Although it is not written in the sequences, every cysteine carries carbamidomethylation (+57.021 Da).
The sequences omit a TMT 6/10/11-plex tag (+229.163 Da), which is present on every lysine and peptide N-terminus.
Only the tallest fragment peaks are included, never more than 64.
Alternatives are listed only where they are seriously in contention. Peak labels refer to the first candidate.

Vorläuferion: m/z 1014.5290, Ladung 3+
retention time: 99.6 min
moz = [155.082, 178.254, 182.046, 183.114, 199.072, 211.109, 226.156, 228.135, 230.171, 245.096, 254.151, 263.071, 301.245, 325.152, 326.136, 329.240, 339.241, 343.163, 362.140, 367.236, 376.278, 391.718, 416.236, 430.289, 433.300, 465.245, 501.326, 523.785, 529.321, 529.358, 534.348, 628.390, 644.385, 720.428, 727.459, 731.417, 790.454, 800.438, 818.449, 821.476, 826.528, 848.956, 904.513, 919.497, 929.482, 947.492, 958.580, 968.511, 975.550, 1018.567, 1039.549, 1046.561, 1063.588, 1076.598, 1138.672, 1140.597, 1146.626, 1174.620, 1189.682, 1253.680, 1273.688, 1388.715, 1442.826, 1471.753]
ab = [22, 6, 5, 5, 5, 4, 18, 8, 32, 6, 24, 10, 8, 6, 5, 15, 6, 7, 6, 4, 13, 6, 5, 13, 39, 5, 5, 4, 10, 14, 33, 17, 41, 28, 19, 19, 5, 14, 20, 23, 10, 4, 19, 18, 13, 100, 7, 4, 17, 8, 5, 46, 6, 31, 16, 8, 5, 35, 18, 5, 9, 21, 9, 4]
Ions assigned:
y1: 376.278
y2: 433.300
y3: 534.348
y4: 720.428
y5: 821.476
y6: 968.511
y7: 1039.549
y8: 1140.597
y9: 1253.680
b1: 329.240
b2: 430.289
b3: 529.358
b4: 644.385
b5: 731.417
b6: 818.449
b7: 947.492
b8: 1046.561
b9: 1174.620
b10: 1273.688
b11: 1388.715
y6-CH4SO: 904.513
y7-CH4SO: 975.550
y8-CH4SO: 1076.598
y9-CH4SO: 1189.682
y12-CH4SO: 1442.826
b6-H2O: 800.438
b7-H2O: 929.482
b12-CH4SO: 1471.753
a1: 301.245
a6: 790.454
a7: 919.497
a8: 1018.567
a9: 1146.626
internal-PG: 155.082
internal-VQ: 228.135
internal-M(+15.99)P: 245.096
internal-PGV: 254.151
internal-DM(+15.99): 263.071
internal-QVD: 343.163
internal-VDM(+15.99): 362.140
internal-PGVI: 367.236
tag ion: 230.171
Match: VTVDSSEVQVDM(+15.99)PGVITAM(+15.99)TWTGK - confident
Mods: oxidation on M12 and oxidation on M19 | Elemental formula: C126[13C]8H219N29[15N]2O44S2 | Calculated monoisotopic mass: 3040.5503 Da | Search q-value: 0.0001 | Taxon: Desulfitobacterium hafniense

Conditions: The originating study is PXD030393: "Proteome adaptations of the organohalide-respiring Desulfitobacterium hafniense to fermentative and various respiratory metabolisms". The sample was prepared from Desulfitobacterium hafniense DCB-2. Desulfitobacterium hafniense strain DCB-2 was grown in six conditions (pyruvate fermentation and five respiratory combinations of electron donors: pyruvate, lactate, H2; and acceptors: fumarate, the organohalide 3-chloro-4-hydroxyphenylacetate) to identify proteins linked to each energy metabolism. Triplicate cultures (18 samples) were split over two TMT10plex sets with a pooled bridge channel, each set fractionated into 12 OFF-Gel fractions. Sample details: strain: DCB-2; material: cells; extract: OFF-Gel peptide fraction; fraction: 01. Digestion: trypsin. Precursors were fragmented using HCD; instrument: Orbitrap Fusion Lumos.